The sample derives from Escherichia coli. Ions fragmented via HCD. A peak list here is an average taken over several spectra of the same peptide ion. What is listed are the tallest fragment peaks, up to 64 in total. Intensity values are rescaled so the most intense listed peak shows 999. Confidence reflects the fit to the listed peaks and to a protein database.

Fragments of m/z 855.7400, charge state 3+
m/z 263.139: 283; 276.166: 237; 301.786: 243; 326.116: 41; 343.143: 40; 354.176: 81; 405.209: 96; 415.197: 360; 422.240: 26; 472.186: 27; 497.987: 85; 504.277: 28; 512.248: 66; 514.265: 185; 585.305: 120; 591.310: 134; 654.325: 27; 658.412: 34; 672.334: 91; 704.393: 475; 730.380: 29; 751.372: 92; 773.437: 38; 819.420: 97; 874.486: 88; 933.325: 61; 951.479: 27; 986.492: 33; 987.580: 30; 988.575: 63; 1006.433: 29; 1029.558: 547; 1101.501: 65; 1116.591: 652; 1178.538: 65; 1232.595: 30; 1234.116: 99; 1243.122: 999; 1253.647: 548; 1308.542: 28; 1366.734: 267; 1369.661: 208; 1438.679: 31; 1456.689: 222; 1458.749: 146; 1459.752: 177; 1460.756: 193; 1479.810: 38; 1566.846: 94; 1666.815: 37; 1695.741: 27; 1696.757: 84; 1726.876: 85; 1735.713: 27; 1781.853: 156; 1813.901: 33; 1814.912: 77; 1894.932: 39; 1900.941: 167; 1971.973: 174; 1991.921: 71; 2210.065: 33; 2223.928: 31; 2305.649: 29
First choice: DLWVASS[+79.9663]C[+57.0215]SLLHSPIDLSVETR
Estimated confidence: 0.70
Alternative assignments: DLWVAS[+79.9663]SC[+57.0215]SLLHSPIDLSVETR - 0.25
Protein: 5-methyltetrahydropteroyltriglutamate--homocysteine methyltransferase (metE, P25665)
Explained peaks for the first candidate:
1116.591	y10
1253.647	y11
1029.558	y9
704.393	y6
415.197	b3
1366.734	y12
276.166	y2
514.265	b4
591.310	y5
585.305	b5
819.420	y7
405.209	y3
1566.846	y14
672.334	b6
1726.876	y15
1101.501	b10-H3PO4
1479.810	y13
1438.679	b13-H3PO4
504.277	y4
654.325	b6-H2O